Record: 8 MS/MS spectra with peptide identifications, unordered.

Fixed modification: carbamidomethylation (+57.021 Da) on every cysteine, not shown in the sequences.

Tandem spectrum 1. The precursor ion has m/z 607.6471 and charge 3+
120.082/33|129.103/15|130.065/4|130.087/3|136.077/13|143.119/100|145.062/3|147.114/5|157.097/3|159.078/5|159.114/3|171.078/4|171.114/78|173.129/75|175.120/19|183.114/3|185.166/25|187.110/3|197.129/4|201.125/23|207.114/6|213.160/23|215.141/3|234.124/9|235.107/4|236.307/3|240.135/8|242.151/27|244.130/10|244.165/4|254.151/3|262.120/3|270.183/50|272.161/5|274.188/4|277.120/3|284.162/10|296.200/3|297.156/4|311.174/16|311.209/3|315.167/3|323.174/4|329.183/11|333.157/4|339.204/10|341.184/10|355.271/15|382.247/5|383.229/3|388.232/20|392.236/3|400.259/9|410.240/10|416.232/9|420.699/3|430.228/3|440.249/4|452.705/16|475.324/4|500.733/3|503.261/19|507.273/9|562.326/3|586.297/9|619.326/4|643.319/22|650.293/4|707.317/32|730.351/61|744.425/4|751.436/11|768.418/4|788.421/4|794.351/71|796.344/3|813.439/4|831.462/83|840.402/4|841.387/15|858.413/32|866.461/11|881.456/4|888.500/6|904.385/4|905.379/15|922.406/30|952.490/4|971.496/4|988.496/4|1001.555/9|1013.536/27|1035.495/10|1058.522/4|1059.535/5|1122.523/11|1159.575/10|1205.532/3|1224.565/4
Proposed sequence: GLASVGLTSLQSGM(ox)DNVR
Posterior probability: 99%
Not ruled out: nothing close
Mass error: +5.3 ppm | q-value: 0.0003 | Stretches of unproven order: G1-L2, V5-T8
Peak labels: 143.119 (a(2)), 171.114 (b(2)), 175.120 (y(1)), 242.151 (b(3)), 244.130 (int SVG), 254.151 (int LAS-H2O), 270.183 (int VGL), 272.161 (int LAS), 274.188 (y(2)), 311.174 (b(4)-H2O), 315.167 (int ASVG), 329.183 (b(4)), 388.232 (y(3)), 410.240 (b(5)-H2O), 430.228 (int TSLQ), 452.705 (y(8)-H2O^2), 503.261 (y(4)), 586.297 (y(5)-CH4SO), 643.319 (y(6)-CH4SO), 650.293 (y(5)), 707.317 (y(6)), 730.351 (y(7)-CH4SO), 794.351 (y(7)), 858.413 (y(8)-CH4SO), 905.379 (y(8)-NH3), 922.406 (y(8)), 971.496 (y(9)-CH4SO), 1035.495 (y(9)), 1058.522 (y(10)-CH4SO), 1122.523 (y(10)), 1159.575 (y(11)-CH4SO)

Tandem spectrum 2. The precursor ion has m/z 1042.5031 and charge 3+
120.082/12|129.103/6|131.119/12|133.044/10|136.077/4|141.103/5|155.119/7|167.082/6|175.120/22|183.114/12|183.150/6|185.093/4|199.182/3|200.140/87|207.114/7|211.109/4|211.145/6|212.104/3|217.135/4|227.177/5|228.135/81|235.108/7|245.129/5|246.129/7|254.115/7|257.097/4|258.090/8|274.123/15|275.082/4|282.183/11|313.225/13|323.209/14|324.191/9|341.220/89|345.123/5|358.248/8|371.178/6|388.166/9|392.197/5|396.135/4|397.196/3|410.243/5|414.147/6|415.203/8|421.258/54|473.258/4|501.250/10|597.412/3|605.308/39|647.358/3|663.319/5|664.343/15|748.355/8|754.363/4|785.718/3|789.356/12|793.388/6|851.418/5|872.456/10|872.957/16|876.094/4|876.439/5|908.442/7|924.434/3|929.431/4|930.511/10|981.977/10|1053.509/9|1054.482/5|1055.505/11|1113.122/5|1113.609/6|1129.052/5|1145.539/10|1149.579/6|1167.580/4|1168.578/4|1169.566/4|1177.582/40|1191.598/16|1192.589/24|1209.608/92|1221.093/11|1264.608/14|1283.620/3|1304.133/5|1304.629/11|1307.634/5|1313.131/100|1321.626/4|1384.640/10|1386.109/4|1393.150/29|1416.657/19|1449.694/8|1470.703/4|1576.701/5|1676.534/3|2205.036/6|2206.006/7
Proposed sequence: NLLCPSSPFFFNTLYDPYREGADFVR
Posterior probability: 99%
Not ruled out: nothing close
Mass error: +3.9 ppm | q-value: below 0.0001 | Protein: UDP-arabinopyranose mutase 2 (RGP2, Q9LFW1) | Stretches of unproven order: N1-L2, T13-D16, P17-R19, G21-D23, F24-V25
Peak labels: 120.082 (immonium F), 133.044 (immonium C(cam)), 136.077 (immonium Y), 167.082 (int PS-H2O), 175.120 (y(1)), 185.093 (int PS), 199.182 (int LL-CO), 200.140 (a(2)), 211.109 (b(2)-NH3), 217.135 (int PF-CO), 227.177 (int LL), 228.135 (b(2)), 245.129 (int PF), 246.129 (int LC-CO), 258.090 (int CP), 274.123 (int LC), 313.225 (a(3)), 323.209 (b(3)-H2O), 324.191 (b(3)-NH3), 341.220 (b(3)), 345.123 (int CPS), 371.178 (int LCP), 392.197 (int PFF), 397.196 (y(7)^2), 421.258 (y(3)), 473.258 (a(4)), 501.250 (b(4)), 605.308 (y(10)^2), 663.319 (int PSSPFF), 664.343 (y(6)), 754.363 (b(7)-H2O), 793.388 (y(7)), 851.418 (y(14)^2), 908.442 (y(15)^2), 981.977 (y(16)^2), 1055.505 (y(17)^2), 1129.052 (y(18)^2), 1145.539 (b(10)-H2O), 1168.578 (y(19)-H2O^2), 1177.582 (y(19)^2), 1191.598 (y(10)-H2O), 1192.589 (y(10)-NH3), 1209.608 (y(10)), 1221.093 (y(20)^2), 1264.608 (y(21)^2), 1304.133 (y(22)-H2O^2), 1304.629 (y(22)-NH3^2), 1313.131 (y(22)^2), 1384.640 (y(23)-NH3^2), 1393.150 (y(23)^2), 1449.694 (y(24)^2)

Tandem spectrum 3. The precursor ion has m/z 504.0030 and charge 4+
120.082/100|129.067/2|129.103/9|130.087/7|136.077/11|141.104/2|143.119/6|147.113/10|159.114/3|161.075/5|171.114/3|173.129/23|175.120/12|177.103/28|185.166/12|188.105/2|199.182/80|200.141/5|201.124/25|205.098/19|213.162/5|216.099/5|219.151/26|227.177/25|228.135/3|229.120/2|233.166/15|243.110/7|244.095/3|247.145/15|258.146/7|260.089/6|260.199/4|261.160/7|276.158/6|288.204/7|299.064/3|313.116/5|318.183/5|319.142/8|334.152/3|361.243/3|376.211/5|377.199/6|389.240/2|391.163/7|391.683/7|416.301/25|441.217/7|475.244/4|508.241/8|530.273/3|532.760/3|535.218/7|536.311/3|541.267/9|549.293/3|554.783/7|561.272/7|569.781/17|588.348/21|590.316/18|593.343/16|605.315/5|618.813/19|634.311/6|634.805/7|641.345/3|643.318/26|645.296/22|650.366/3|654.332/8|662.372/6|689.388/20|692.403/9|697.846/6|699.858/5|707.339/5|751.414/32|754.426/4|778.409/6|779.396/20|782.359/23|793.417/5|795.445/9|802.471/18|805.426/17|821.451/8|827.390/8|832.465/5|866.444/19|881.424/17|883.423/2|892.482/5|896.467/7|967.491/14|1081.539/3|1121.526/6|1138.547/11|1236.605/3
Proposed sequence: VFLSGDSAGANIVHHMAMR
Posterior probability: 99%
Not ruled out: nothing close
Mass error: +5.4 ppm | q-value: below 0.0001 | Stretches of unproven order: V1-F2, S4-D6, G9-A10, N11-I12, A17-M18
Peak labels: 120.082 (immonium F), 175.120 (y(1)), 216.099 (int SAG), 219.151 (a(2)), 243.110 (int GAN), 247.145 (b(2)), 258.146 (int LSG), 260.089 (int SGD), 377.199 (y(3)), 391.683 (y(6)^2), 441.217 (y(7)^2), 508.241 (y(4)), 554.783 (y(9)^2), 618.813 (y(11)^2), 645.296 (y(5)), 654.332 (y(12)^2), 697.846 (y(13)^2), 782.359 (y(6)), 827.390 (y(16)^2), 881.424 (y(7)), 1236.605 (y(11))

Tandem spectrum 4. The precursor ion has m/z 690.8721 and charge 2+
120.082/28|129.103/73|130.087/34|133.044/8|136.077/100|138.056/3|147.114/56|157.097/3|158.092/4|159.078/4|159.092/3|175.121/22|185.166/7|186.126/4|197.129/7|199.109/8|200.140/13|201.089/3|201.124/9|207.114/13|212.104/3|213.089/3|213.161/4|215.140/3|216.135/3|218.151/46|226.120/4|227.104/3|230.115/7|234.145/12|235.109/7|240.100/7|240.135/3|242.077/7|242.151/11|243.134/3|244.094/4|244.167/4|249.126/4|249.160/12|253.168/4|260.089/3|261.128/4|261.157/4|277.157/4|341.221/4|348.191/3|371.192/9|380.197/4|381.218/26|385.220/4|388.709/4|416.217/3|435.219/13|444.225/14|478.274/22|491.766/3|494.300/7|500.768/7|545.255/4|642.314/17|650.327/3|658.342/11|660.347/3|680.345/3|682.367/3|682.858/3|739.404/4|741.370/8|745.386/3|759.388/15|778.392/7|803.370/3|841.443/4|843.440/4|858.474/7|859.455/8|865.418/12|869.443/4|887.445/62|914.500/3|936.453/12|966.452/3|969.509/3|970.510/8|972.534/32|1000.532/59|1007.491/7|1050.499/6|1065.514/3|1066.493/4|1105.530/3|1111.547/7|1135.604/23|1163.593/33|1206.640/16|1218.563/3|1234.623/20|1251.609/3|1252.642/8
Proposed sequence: IRDCLTQLYAK
Posterior probability: 99%
Not ruled out: nothing close
Mass error: +4.7 ppm | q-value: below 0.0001 | Stretches of unproven order: I1-R2
Peak labels: 129.103 (y(1)-H2O), 130.087 (y(1)-NH3), 133.044 (immonium C(cam)), 136.077 (immonium Y), 147.114 (y(1)), 197.129 (int LT-H2O), 200.140 (y(2)-H2O), 201.124 (y(2)-NH3), 207.114 (int YA-CO), 212.104 (int TQ-H2O), 215.140 (int LT), 218.151 (y(2)), 230.115 (int TQ), 235.109 (int YA), 242.151 (int QL), 249.160 (int LY-CO), 253.168 (b(2)-NH3), 277.157 (int LY), 348.191 (int LYA), 371.192 (b(6)-H2O^2), 380.197 (b(6)^2), 381.218 (y(3)), 385.220 (b(3)), 435.219 (b(7)-H2O^2), 444.225 (b(7)^2), 491.766 (b(8)-H2O^2), 494.300 (y(4)), 500.768 (b(8)^2), 545.255 (b(4)), 658.342 (b(5)), 682.367 (p-NH3^2), 741.370 (b(6)-H2O), 759.388 (b(6)), 859.455 (a(7)), 869.443 (b(7)-H2O), 887.445 (b(7)), 972.534 (a(8)), 1000.532 (b(8)), 1111.547 (y(9)), 1135.604 (a(9)), 1163.593 (b(9)), 1206.640 (a(10)), 1234.623 (b(10))

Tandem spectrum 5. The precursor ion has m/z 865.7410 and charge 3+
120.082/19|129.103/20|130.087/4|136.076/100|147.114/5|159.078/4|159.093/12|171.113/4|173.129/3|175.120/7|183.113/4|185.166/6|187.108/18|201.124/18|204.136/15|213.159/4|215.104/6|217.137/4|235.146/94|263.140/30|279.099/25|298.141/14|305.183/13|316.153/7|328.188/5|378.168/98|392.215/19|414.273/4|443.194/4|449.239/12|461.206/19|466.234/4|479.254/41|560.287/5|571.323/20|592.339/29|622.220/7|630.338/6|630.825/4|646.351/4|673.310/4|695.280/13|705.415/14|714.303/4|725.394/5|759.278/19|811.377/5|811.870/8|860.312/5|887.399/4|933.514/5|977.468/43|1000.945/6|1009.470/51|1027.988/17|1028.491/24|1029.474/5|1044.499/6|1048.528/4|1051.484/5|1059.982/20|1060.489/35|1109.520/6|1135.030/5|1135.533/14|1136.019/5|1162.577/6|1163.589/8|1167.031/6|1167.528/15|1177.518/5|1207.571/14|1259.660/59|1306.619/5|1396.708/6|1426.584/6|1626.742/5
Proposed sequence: VYDVTPFM(ox)DDHPGGDEVLLSSTGK
Posterior probability: 99%
Not ruled out: nothing close
Mass error: +6.4 ppm | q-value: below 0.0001 | Protein: Cytochrome b5 isoform E (CYTB5-E, Q42342) | Stretches of unproven order: V1-Y2, P6-F7, G13-D15, E16-V17
Peak labels: 120.082 (immonium F), 129.103 (y(1)-H2O), 130.087 (y(1)-NH3), 136.076 (immonium Y), 147.114 (y(1)), 159.078 (int TG), 173.129 (int VT-CO), 183.113 (int VT-H2O), 185.166 (int VL-CO), 187.108 (y(2)-NH3), 201.124 (int VT), 204.136 (y(2)), 213.159 (int VL), 215.104 (int DV), 235.146 (a(2)), 263.140 (b(2)), 279.099 (int YD), 298.141 (int DVT-H2O), 305.183 (y(3)), 316.153 (int DVT), 378.168 (b(3)), 392.215 (y(4)), 479.254 (y(5)), 592.339 (y(6)), 622.220 (int PFM(ox)DD), 630.338 (y(13)^2), 705.415 (y(7)), 759.278 (int PFM(ox)DDH), 887.399 (y(17)^2), 933.514 (y(9)), 977.468 (y(19)-CH4SO^2), 1000.945 (y(19)-NH3^2), 1009.470 (y(19)^2), 1027.988 (y(20)-CH4SO^2), 1028.491 (y(20)-CH4SO^2 isotope), 1051.484 (y(20)-NH3^2), 1059.982 (y(20)^2), 1060.489 (y(20)^2 isotope), 1109.520 (y(21)^2), 1162.577 (y(12)), 1163.589 (y(12) isotope), 1167.031 (y(22)^2), 1167.528 (y(22)^2 isotope), 1259.660 (y(13)), 1396.708 (y(14)), 1626.742 (y(16))

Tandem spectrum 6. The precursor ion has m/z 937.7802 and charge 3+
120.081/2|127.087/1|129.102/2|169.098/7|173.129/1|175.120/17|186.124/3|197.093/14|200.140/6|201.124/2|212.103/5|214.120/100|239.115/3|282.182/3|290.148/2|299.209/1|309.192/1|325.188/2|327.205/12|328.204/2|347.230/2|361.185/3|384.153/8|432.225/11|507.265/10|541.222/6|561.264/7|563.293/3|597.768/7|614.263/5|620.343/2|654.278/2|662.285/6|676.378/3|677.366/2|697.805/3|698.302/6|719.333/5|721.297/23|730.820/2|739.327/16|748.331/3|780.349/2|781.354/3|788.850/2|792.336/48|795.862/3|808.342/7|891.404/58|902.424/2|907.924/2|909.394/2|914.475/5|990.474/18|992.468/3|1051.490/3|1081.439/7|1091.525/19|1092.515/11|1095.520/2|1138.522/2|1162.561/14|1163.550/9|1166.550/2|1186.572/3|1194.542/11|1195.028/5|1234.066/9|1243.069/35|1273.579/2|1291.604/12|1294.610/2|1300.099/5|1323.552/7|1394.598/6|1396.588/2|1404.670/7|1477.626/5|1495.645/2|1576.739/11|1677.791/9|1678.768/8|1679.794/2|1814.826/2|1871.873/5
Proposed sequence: VNLPNGDMVGHTGDIEATVVACEAADR
Posterior probability: 99%
Not ruled out: nothing close
Mass error: +8.0 ppm | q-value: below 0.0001 | Stretches of unproven order: V1-N2, N5-D7, M8-V9, G13-I15
Peak labels: 173.129 (int TV-CO), 175.120 (y(1)), 186.124 (a(2)), 197.093 (b(2)-NH3), 201.124 (int TV), 212.103 (int PN), 214.120 (b(2)), 239.115 (int HT), 290.148 (y(2)), 299.209 (a(3)), 309.192 (b(3)-H2O), 325.188 (int NLP), 327.205 (b(3)), 361.185 (y(3)), 384.153 (int PNGD), 432.225 (y(4)), 561.264 (y(5)), 614.263 (int PNGDMV), 721.297 (y(6)), 780.349 (y(15)-NH3^2), 792.336 (y(7)), 891.404 (y(8)), 902.424 (b(18)-H2O^2), 907.924 (y(17)^2), 990.474 (y(9)), 1051.490 (y(20)^2), 1091.525 (y(10)), 1162.561 (y(11)), 1194.542 (y(23)^2), 1234.066 (y(24)-H2O^2), 1243.069 (y(24)^2), 1273.579 (y(12)-H2O), 1291.604 (y(12)), 1576.739 (y(15)), 1677.791 (y(16)), 1814.826 (y(17)), 1871.873 (y(18))

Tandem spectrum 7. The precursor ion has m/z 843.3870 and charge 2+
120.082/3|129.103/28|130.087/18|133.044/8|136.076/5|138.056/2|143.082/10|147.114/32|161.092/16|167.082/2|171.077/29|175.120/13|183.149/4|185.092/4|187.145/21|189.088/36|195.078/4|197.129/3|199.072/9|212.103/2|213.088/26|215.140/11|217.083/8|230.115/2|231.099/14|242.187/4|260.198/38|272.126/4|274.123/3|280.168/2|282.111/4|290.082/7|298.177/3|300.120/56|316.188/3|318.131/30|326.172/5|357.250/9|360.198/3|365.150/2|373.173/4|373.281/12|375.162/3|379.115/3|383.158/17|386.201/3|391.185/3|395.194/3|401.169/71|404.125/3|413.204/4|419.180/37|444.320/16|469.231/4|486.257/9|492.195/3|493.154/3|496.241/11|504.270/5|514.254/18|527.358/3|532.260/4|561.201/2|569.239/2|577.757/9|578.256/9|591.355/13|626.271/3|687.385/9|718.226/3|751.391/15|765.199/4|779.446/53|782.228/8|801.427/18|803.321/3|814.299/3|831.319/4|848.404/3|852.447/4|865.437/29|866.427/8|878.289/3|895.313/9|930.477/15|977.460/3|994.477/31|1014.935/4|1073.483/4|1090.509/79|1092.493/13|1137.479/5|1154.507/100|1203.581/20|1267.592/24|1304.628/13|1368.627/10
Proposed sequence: TSETICENCM(ox)AILK
Posterior probability: 99%
Not ruled out: nothing close
Mass error: +7.4 ppm | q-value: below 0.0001 | Stretches of unproven order: T1-S2
Peak labels: 129.103 (y(1)-H2O), 130.087 (y(1)-NH3), 133.044 (immonium C(cam)), 147.114 (y(1)), 161.092 (a(2)), 171.077 (b(2)-H2O), 187.145 (int TI-CO), 189.088 (b(2)), 197.129 (int TI-H2O), 199.072 (int SE-H2O), 213.088 (int ET-H2O), 215.140 (int TI), 217.083 (int SE), 231.099 (int ET), 242.187 (y(2)-H2O), 260.198 (y(2)), 274.123 (int IC), 290.082 (int CE), 300.120 (b(3)-H2O), 318.131 (b(3)), 373.281 (y(3)), 379.115 (int CM(ox)A), 391.185 (a(4)), 401.169 (b(4)-H2O), 404.125 (int CEN), 419.180 (b(4)), 444.320 (y(4)), 492.195 (int CM(ox)AI), 493.154 (int NCM(ox)A), 504.270 (a(5)), 514.254 (b(5)-H2O), 527.358 (y(5)-CH4SO), 532.260 (b(5)), 569.239 (y(9)-NH3^2), 577.757 (y(9)^2), 578.256 (y(9)^2 isotope), 591.355 (y(5)), 687.385 (y(6)-CH4SO), 751.391 (y(6)), 803.321 (b(7)-H2O), 848.404 (y(7)-NH3), 865.437 (y(7)), 930.477 (y(8)-CH4SO), 994.477 (y(8)), 1090.509 (y(9)-CH4SO), 1137.479 (y(9)-NH3), 1154.507 (y(9)), 1267.592 (y(10)), 1368.627 (y(11))

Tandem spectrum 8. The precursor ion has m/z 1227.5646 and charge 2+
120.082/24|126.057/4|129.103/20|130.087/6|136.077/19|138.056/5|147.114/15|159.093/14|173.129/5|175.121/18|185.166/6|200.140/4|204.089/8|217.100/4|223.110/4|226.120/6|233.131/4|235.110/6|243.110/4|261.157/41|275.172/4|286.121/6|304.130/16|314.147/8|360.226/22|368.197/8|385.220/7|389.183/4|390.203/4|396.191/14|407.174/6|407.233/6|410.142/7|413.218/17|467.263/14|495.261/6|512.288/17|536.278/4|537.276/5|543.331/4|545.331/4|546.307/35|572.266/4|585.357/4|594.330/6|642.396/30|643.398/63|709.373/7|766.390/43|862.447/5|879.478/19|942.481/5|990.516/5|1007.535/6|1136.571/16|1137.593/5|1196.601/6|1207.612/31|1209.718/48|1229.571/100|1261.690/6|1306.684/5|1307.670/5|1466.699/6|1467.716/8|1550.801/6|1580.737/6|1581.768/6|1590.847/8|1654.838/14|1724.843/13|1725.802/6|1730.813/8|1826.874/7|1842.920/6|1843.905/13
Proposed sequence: FSSYGSTGSNCVAEQLGYWVNK
Posterior probability: 99%
Not ruled out: nothing close
Mass error: +7.7 ppm | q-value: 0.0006 | Stretches of unproven order: F1-S2, S3-S9
Peak labels: 120.082 (immonium F), 129.103 (y(1)-H2O), 130.087 (y(1)-NH3), 136.077 (immonium Y), 147.114 (y(1)), 159.093 (immonium W), 217.100 (b(2)-H2O), 235.110 (b(2)), 261.157 (y(2)), 304.130 (b(3)-H2O), 360.226 (y(3)), 407.174 (int GYW), 546.307 (y(4)), 709.373 (y(5)), 766.390 (y(6)), 862.447 (y(7)-NH3), 879.478 (y(7)), 990.516 (y(8)-NH3), 1007.535 (y(8)), 1136.571 (y(9)), 1207.612 (y(10)), 1306.684 (y(11)), 1466.699 (y(12)), 1580.737 (y(13))

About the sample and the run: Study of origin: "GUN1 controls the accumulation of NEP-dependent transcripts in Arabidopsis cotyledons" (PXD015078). The sample comes from Arabidopsis thaliana. Protease: trypsin. Instrument = Q Exactive.